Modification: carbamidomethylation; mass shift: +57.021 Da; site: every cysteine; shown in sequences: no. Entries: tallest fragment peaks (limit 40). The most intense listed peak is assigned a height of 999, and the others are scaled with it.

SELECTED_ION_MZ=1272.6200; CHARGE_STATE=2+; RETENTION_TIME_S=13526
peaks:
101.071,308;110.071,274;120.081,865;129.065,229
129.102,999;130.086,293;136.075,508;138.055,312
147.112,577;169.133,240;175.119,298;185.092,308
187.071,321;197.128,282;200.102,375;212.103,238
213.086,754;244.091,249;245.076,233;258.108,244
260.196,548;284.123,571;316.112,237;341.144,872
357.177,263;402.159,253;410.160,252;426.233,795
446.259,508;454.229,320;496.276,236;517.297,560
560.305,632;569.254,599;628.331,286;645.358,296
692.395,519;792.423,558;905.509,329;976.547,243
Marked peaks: y(1) +K = 147.112 | y(2) +L = 260.196 | y(4) +GE = 446.259 | y(5) +A = 517.297 | y(6) +Q = 645.358 | y(7) +F = 792.423 | y(8) +L = 905.509 | y(9) +A = 976.547 | b(2) +PD = 213.086 | b(3) +A = 284.123 | b(4) +G = 341.144 | b(5) +I = 454.229 | b(6) +D = 569.254 | y(1)-18 = 129.102 | y(1)-17 = 130.086 | y(6)-17 = 628.331 | a(2) = 185.092 | a(5) = 426.233 | AG internal = 129.065 | DA internal = 187.071 | AQ internal = 200.102 | QD internal = 244.091 | DE internal = 245.076 | EQ internal = 258.108 | DEA internal = 316.112 | QVE internal = 357.177 | Q immonium = 101.071 | F immonium = 120.081
ID: PDAGIDEAQVEQDAQALFQAGELK as its M+1 isotope - strong
Molecular formula: C109H171N29O41 | Calculated monoisotopic mass: 2542.2187 Da | Explained intensity: 76% | Cleavages seen: 13 of 23 | Neutral mass: 2543.225 Da (M+1 peak)

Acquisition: Species: Homo sapiens. Sample details: strain: HUVEC (primary human umbilical vein endothelial cells); material: endothelial cells; extract: cytoplasmic protein fraction; treatment: untreated control; method: Q Exactive, data-dependent acquisition, label-free. The fragmentation method was HCD.